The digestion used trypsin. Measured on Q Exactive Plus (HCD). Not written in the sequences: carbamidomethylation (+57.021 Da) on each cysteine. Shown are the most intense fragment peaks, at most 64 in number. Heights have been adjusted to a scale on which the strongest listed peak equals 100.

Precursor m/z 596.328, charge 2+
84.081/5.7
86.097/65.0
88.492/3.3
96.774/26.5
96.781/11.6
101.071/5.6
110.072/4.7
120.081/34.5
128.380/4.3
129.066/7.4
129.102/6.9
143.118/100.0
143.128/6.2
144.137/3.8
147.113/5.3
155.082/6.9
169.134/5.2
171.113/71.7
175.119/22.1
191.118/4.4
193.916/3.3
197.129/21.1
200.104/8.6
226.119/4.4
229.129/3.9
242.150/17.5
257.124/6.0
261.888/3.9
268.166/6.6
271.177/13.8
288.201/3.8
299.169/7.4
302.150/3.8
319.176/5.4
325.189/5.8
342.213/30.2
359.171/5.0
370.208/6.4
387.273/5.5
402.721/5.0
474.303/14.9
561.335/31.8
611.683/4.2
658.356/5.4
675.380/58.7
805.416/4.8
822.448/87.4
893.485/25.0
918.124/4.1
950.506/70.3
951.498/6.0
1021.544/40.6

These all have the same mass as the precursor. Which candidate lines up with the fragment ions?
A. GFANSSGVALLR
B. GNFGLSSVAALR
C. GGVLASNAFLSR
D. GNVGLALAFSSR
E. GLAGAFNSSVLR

Answer: E (GLAGAFNSSVLR).

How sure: confident
Fragment assignments: 143.12: a2, 822.45: y7, 171.11: b2, 950.51: y9, 86.10: immonium L/I, 675.38: y6, 1021.54: y10, 120.08: immonium F, 561.34: y5, 342.21: a5, 893.49: y8, 175.12: y1, 242.15: b3, 474.30: y4, 271.18: y2-NH3, 200.10: AGA internal, 129.07: AG internal, 299.17: b4, 370.21: b5, 101.07: AG-CO internal, 387.27: y3, 658.36: y6-NH3, 402.72: y7-H2O^2, 805.42: y7-NH3, 288.20: y2